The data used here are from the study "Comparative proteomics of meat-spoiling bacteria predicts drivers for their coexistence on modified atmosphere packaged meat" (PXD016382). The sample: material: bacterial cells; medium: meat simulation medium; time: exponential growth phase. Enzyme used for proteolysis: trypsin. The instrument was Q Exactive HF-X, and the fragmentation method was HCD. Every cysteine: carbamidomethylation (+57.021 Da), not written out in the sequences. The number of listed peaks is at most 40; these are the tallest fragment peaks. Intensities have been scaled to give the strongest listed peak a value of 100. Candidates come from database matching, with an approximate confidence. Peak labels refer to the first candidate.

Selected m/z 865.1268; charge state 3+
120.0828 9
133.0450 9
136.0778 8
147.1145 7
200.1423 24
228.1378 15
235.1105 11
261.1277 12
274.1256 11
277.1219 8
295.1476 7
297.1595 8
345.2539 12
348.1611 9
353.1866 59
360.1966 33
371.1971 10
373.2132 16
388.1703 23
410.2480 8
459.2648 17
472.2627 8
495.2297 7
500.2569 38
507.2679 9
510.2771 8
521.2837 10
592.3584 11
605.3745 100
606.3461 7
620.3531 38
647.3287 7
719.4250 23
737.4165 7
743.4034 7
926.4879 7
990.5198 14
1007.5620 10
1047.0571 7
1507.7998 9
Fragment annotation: imm. C(cam) at 133.0450 | y1 at 147.1145 | a2 at 200.1423 | b2 at 228.1378 | y3 at 373.2132 | b3 at 388.1703 | y4 at 510.2771 | y18²⁺ at 926.4879 | y20²⁺ at 990.5198 | y9 at 1007.5620 | y21²⁺ at 1047.0571 | y14 at 1507.7998
Likeliest peptide: NICLLGATGSVGENTVDVVLAHPEK [highly likely]
Elemental formula: C111H185N31O38S
Backbone bonds with an ion: 10 of 24
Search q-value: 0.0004
Protein match: 1-deoxy-D-xylulose 5-phosphate reductoisomerase (dxr, A0A7Z8CXP3)
Neutral mass: 2592.359 Da